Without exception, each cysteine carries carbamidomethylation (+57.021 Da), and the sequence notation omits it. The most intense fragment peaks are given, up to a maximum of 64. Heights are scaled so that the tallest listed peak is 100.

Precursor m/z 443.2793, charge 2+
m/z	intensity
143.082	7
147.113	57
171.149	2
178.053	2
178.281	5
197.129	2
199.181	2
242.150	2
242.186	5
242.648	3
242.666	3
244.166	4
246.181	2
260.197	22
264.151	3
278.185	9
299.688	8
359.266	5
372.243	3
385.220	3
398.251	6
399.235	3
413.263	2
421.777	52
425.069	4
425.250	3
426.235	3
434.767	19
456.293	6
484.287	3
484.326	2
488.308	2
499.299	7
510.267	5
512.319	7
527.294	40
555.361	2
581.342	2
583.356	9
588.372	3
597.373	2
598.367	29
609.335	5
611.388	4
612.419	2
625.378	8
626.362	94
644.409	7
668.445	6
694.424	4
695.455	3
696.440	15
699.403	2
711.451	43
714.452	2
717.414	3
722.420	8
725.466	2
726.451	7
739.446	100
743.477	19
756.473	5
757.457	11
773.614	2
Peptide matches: {"(+43.01)-VVREVLK": "90%"}
Modifications: carbamylation on the N-terminus
Molecular formula: C39H72N12O11
Calculated mass: 884.5444 Da
Precursor error: -0.3 ppm
Cleavages seen: 6 of 6
Measured neutral mass: 884.544 Da
Stretches of unproven order: none
Identified fragments:
  147.113 y1
  260.197 y2
  359.266 y3
  488.308 y4
  644.409 y5
  743.477 y6
  372.243 y6++
  143.082 b1
  242.150 b2
  398.251 b3
  527.294 b4
  264.151 b4++
  626.362 b5
  739.446 b6
  242.186 y2-H2O
  725.466 y6-H2O
  726.451 y6-NH3
  510.267 b4-NH3
  609.335 b5-NH3
  722.420 b6-NH3
  499.299 a4
  598.367 a5
  711.451 a6
  434.767 precursor-NH3++
  385.220 int. VRE
  484.287 int. VREV

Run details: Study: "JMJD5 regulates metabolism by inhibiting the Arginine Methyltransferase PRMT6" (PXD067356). The study covers Homo sapiens and Mus musculus. Recorded for this sample: genotype: JMJD5 catalytically dead mutant. Digest: trypsin. How were the spectra acquired? On Orbitrap Fusion Lumos, using HCD.